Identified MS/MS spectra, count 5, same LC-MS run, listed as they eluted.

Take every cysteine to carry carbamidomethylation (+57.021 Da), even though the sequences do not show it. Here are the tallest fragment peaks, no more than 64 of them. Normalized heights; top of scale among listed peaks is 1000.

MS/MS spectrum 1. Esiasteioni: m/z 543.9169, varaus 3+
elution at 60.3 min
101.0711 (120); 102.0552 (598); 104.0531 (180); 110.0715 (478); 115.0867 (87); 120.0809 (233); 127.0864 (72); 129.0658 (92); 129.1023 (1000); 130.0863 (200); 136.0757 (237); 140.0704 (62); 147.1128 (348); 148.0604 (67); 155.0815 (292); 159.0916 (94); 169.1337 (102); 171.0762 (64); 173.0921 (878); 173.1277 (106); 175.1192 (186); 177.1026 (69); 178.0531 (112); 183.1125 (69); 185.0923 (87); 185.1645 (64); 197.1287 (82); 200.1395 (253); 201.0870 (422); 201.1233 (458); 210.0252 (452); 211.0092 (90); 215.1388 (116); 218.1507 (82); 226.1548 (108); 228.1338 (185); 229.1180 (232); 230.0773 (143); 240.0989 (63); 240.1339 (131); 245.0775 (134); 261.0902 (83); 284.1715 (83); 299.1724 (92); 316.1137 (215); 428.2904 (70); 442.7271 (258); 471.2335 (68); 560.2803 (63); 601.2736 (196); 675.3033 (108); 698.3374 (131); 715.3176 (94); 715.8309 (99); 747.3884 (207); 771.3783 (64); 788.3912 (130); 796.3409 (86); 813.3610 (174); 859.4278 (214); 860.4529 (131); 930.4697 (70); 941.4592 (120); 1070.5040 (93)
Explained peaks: [(147.1128, "y_1 +K"), (284.1715, "y_2 +H"), (698.3374, "y_5 +WNN"), (813.3610, "y_6 +D"), (941.4592, "y_7 +K"), (471.2335, "y_7(2+)"), (1070.5040, "y_8 +E"), (601.2736, "y_9(2+) +M"), (201.0870, "b_2 +AE"), (316.1137, "b_3 +D"), (129.1023, "y_1-H2O"), (130.0863, "y_1-NH3"), (796.3409, "y_6-NH3"), (173.0921, "a_2"), (102.0552, "imm. E"), (104.0531, "imm. M"), (110.0715, "imm. H"), (159.0916, "imm. W")]
Top hit: AEDIMEKDWNNHK
Assignment confidence: 0.99

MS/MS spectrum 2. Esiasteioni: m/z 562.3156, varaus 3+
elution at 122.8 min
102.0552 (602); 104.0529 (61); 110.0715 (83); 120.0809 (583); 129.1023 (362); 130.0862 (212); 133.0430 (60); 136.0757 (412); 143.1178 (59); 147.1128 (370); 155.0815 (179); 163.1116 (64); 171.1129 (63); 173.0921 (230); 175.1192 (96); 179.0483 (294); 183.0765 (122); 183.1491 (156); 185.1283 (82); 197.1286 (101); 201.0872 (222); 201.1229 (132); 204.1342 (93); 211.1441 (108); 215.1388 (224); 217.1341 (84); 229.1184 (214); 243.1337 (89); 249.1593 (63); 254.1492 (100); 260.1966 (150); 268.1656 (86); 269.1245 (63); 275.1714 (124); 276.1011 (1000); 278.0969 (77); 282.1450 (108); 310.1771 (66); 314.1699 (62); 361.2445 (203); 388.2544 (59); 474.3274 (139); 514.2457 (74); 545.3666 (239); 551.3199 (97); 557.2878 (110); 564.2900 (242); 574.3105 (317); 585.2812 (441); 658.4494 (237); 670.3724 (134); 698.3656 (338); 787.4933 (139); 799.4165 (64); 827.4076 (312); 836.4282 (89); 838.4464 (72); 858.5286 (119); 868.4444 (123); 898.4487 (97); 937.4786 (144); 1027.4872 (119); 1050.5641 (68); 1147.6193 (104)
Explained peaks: [(147.1128, "y_1 +K"), (260.1966, "y_2 +L"), (361.2445, "y_3 +T"), (474.3274, "y_4 +L"), (545.3666, "y_5 +A"), (658.4494, "y_6 +L"), (787.4933, "y_7 +E"), (858.5286, "y_8 +A"), (514.2457, "b_4"), (585.2812, "b_5 +A"), (698.3656, "b_6 +L"), (827.4076, "b_7 +E"), (898.4487, "b_8 +A"), (1027.4872, "b_9 +E"), (129.1023, "y_1-H2O"), (130.0862, "y_1-NH3"), (269.1245, "b_2-NH3"), (102.0552, "a_1"), (557.2878, "a_5"), (670.3724, "a_6"), (799.4165, "a_7"), (314.1699, "internal ALE"), (104.0529, "imm. M")]
Top hit: ERPMALEAELALTLK
Assignment confidence: 0.99

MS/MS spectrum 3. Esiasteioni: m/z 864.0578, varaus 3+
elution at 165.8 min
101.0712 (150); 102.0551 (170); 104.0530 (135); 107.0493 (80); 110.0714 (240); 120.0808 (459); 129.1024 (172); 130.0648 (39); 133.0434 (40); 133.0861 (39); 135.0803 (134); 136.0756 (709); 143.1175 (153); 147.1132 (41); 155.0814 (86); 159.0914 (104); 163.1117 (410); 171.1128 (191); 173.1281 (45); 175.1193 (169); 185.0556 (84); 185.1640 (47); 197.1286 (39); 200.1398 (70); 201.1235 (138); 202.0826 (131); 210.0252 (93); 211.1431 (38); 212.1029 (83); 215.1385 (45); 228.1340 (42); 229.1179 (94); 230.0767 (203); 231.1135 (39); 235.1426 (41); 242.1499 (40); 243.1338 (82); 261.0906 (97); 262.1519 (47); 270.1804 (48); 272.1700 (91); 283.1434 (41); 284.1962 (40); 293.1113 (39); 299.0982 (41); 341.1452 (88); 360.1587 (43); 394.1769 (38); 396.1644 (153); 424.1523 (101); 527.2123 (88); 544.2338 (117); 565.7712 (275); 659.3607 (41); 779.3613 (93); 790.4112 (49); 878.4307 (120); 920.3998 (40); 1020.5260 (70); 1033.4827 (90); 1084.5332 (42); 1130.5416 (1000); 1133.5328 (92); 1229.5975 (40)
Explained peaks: [(175.1193, "y_1 +R"), (659.3607, "y_5"), (790.4112, "y_6 +M"), (1033.4827, "y_9 +GGE"), (1130.5416, "y_10 +P"), (565.7712, "y_10(2+)"), (1229.5975, "y_11 +V"), (230.0767, "b_2 +DN"), (544.2338, "b_5 +SNL"), (299.0982, "b_3-H2O"), (527.2123, "b_5-NH3"), (202.0826, "a_2"), (155.0814, "internal PG"), (197.1286, "internal VP"), (200.1398, "internal NL-CO"), (212.1029, "internal PGG"), (228.1340, "internal NL"), (231.1135, "internal MV"), (261.0906, "internal ME"), (293.1113, "internal EY"), (341.1452, "internal PGGE"), (360.1587, "internal VME"), (394.1769, "internal YMV"), (424.1523, "internal MEY"), (102.0551, "imm. E"), (104.0530, "imm. M"), (110.0714, "imm. H"), (120.0808, "imm. F"), (136.0756, "imm. Y")]
Top hit: DNSNLYMVMEYVPGGEMFSHLR picked at isotope +1
Assignment confidence: 0.90

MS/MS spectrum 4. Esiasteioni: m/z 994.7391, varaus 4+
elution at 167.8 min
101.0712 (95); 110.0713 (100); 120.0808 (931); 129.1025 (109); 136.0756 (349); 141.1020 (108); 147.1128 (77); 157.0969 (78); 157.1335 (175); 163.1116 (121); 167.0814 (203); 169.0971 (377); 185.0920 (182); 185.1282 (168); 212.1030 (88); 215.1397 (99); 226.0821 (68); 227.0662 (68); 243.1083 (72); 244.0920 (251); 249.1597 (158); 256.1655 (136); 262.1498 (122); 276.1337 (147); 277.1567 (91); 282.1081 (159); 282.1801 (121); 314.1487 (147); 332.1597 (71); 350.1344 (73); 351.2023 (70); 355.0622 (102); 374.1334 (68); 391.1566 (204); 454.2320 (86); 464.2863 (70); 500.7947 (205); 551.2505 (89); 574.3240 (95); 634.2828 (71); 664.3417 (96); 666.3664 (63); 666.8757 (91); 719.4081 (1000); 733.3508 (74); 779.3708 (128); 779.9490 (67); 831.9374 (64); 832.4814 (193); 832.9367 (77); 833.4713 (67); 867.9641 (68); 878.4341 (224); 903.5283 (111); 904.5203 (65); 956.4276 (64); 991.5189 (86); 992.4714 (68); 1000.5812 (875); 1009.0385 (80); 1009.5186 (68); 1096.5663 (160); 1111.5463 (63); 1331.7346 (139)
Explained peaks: [(147.1128, "y_1 +K"), (351.2023, "y_3 +GF"), (464.2863, "y_4 +L"), (719.4081, "y_7 +PSA"), (903.5283, "y_9 +AI"), (1000.5812, "y_10 +P"), (500.7947, "y_10(2+)"), (574.3240, "y_11(2+) +F"), (1331.7346, "y_13 +PS"), (666.3664, "y_13(2+)"), (277.1567, "b_2 +YL"), (634.2828, "b_5 +NQD"), (956.4276, "b_15(2+)"), (129.1025, "y_1-H2O"), (249.1597, "a_2"), (141.1020, "internal PA-CO"), (157.0969, "internal PS-CO"), (157.1335, "internal AL-CO"), (167.0814, "internal PS-H2O"), (169.0971, "internal PA"), (185.0920, "internal PS"), (185.1282, "internal AL"), (215.1397, "internal TL"), (243.1083, "internal NQ"), (244.0920, "internal QD"), (276.1337, "internal FQ"), (282.1801, "internal PAI"), (314.1487, "internal PSF-H2O"), (332.1597, "internal PSF"), (101.0712, "imm. Q"), (120.0808, "imm. F"), (136.0756, "imm. Y")]
Top hit: YLNQDYEALRNECLEAGTLFQDPSFPAIPSALGFK picked at isotope +1
Assignment confidence: 0.90

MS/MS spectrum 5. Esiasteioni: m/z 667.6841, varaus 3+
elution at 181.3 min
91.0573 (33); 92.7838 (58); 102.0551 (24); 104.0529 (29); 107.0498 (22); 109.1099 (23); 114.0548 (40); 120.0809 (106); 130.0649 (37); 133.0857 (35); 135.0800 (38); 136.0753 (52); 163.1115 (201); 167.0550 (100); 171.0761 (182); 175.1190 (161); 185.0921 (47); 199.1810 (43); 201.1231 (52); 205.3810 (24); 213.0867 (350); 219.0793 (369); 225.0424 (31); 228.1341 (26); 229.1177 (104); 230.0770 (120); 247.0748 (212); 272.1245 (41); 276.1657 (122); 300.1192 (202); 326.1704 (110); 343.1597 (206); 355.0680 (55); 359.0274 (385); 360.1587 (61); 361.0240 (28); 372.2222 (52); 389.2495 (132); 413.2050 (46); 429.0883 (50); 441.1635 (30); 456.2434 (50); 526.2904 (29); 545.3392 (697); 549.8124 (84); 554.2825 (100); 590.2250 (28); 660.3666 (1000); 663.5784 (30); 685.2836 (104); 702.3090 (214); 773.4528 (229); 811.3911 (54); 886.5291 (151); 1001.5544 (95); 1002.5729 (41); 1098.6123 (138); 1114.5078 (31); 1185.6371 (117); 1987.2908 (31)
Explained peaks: [(175.1190, "y_1 +R"), (276.1657, "y_2 +T"), (389.2495, "y_3 +L"), (545.3392, "y_5 +GV"), (660.3666, "y_6 +D"), (773.4528, "y_7 +I"), (886.5291, "y_8 +L"), (1001.5544, "y_9 +D"), (1098.6123, "y_10 +P"), (549.8124, "y_10(2+)"), (1185.6371, "y_11 +S"), (247.0748, "b_2 +DM"), (360.1587, "b_3 +I"), (702.3090, "b_6 +DNL"), (1114.5078, "b_10"), (372.2222, "y_3-NH3"), (685.2836, "b_6-NH3"), (219.0793, "a_2"), (185.0921, "internal SP"), (201.1231, "internal LS"), (213.0867, "internal PD"), (228.1341, "internal NL"), (229.1177, "internal ID"), (230.0770, "internal DN"), (272.1245, "internal DGV"), (300.1192, "internal SPD"), (326.1704, "internal PDL"), (343.1597, "internal IDN"), (413.2050, "internal LSPD"), (456.2434, "internal IDNL"), (554.2825, "internal PDLID"), (104.0529, "imm. M")]
Top hit: DMIDNLLSPDLIDGVLTR picked at isotope +1
Assignment confidence: 0.90

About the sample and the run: Biological source: Homo sapiens. The study compares the proteins secreted by human tracheal/bronchial epithelial cells (hBEC) and small airway epithelial cells (hSAEC), with and without RSV infection. It profiles both culture supernatants and isolated exosomes. A workflow set up in telomerase-immortalized cells was then applied to three independently derived primary cultures. Culture supernatants and isolated exosomes from mock- or RSV-infected epithelial cells; quantitative shotgun proteomics on a Q Exactive. The sample was digested using trypsin. For these spectra the fragmentation method was HCD.